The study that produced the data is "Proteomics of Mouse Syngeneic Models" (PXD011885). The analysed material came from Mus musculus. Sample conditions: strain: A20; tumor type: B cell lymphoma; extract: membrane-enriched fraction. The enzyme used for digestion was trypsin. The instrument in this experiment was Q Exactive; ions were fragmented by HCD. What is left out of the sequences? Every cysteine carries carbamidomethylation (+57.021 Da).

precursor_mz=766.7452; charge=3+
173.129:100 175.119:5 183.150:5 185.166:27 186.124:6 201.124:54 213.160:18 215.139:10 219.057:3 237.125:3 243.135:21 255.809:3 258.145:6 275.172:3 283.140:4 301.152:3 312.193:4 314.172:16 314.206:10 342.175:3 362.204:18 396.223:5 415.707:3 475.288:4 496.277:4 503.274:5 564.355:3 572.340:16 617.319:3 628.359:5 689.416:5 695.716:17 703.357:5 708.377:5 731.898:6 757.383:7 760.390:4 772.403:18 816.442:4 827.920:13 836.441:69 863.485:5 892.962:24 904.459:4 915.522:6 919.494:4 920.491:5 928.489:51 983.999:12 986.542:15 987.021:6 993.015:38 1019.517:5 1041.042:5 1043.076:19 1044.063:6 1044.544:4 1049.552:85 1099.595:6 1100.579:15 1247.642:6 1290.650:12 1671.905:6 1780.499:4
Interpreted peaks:
ion	m/z
a2	173.13
internal-VL-CO	185.17
b2	201.12
internal-VL	213.16
internal-LT	215.14
internal-LE	243.14
y2-NH3	258.15
y2	275.17
internal-LEA	314.17
b3	314.21
y3	362.20
y4	475.29
b5-H2O	496.28
y11++	628.36
y6	689.42
y12++	708.38
y13++	772.40
y14-NH3++	827.92
y14++	836.44
y15++	892.96
y8	915.52
y16-H2O++	919.49
y16++	928.49
y17-H2O++	984.00
y17++	993.02
y18-NH3++	1041.04
y18++	1049.55
y10	1099.60
ID: TVLEALQQCRPSPELTLSQK
Confidence: very strong
PTMs: only the fixed ones | Chemical formula: C98H168N28O33S | Calculated mass: 2297.2049 Da | Precursor error: +3.8 ppm | Matched intensity: 74% | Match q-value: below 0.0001 | Taxon: Mus musculus | Neutral mass: 2297.214 Da | Order not fixed by the main ion series: T1-V2, P11-S12, P13-E14, L15-T16, Q19-K20